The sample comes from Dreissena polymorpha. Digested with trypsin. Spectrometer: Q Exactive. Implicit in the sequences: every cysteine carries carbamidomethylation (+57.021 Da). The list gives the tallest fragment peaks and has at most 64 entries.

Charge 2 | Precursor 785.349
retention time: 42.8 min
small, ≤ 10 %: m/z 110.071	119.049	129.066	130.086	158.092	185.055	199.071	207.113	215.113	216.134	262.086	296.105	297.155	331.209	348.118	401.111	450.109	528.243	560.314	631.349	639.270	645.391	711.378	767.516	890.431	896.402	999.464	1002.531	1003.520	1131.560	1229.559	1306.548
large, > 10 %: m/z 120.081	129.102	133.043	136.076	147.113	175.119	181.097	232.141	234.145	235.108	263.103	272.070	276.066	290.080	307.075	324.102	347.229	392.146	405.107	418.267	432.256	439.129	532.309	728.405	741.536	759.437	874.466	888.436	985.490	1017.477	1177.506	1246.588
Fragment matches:
y1 +K	147.113
y2 +S	234.145
y3 +L	347.229
y4 +A	418.267
y5 +N	532.309
y6 +L	645.391
y7 +N	759.437
y8 +D	874.466
y9 +Q	1002.531
y10 +E	1131.560
y11 +D	1246.588
b2 +YC	324.102
b3 +D	439.129
y1-H2O	129.102
y1-NH3	130.086
y2-H2O	216.134
y9-NH3	985.490
y11-NH3	1229.559
a2	296.105
int(CDE)	405.107
C(cam) immonium	133.043
Y immonium	136.076
Top hit: YCDEQDNLNALSK - 0.99
Modified residues: only the fixed ones
Formula: C64H100N18O26S
Cleavages seen: 11 of 12
Protein: RRM domain-containing protein (DPMN_181080, A0A9D4DDS2)
Protein's organism: Dreissena polymorpha
Precursor neutral mass: 1568.683 Da
Probably mixed in: DFECECPAQTVGR (2+, m/z 784.83): y1 175.119, y2 232.141, b2 263.103, y3 331.209, b3 392.146, y4 432.256, y5 560.314, y6 631.349, y7 728.405, y8 888.436, y9 1017.477, y10 1177.506, y11 1306.548